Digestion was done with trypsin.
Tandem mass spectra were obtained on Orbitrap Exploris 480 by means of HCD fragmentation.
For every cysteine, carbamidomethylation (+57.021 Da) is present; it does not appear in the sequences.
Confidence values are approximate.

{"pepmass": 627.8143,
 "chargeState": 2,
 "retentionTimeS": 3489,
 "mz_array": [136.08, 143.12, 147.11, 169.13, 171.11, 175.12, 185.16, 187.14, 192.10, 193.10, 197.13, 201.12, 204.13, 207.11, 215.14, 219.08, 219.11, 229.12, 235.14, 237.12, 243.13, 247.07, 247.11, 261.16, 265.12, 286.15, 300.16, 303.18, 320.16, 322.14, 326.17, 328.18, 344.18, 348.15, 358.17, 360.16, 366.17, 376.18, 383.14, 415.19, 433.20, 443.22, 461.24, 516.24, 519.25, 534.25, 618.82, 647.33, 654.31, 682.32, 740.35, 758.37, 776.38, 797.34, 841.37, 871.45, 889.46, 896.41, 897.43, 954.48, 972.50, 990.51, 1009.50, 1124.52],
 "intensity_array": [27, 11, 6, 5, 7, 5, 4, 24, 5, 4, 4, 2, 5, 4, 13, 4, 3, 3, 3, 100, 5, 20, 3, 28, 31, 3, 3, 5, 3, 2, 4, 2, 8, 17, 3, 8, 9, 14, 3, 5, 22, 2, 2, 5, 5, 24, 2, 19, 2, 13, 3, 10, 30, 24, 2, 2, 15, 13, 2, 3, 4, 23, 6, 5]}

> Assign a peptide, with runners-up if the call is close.
TYTIELTGN(deam)GGK - 98%

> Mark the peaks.
147.11 [y1], 204.13 [y2], 261.16 [y3], 376.18 [y4], 433.20 [y5], 534.25 [y6], 647.33 [y7], 776.38 [y8], 889.46 [y9], 990.51 [y10], 265.12 [b2], 366.17 [b3], 358.17 [y4-H2O], 516.24 [y6-H2O], 758.37 [y8-H2O], 871.45 [y9-H2O], 972.50 [y10-H2O], 247.11 [b2-H2O], 348.15 [b3-H2O], 461.24 [b4-H2O], 237.12 [a2], 187.14 [int. TI-CO], 197.13 [int. TI-H2O], 215.14 [int. TI], 243.13 [int. IE], 326.17 [int. TIE-H2O], 344.18 [int. TIE], 136.08 [Y immonium]

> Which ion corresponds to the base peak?
At m/z 237.12: a2, corresponding to the first 2 residues (TY), charge 1+, minus CO.

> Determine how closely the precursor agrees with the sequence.
The mass error is +0.1 ppm, as the calculated m/z is 627.8143.

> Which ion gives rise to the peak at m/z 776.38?
The ion observed at m/z 776.38 is y8. It represents the last 8 residues (ELTGNGGK), charge 1+.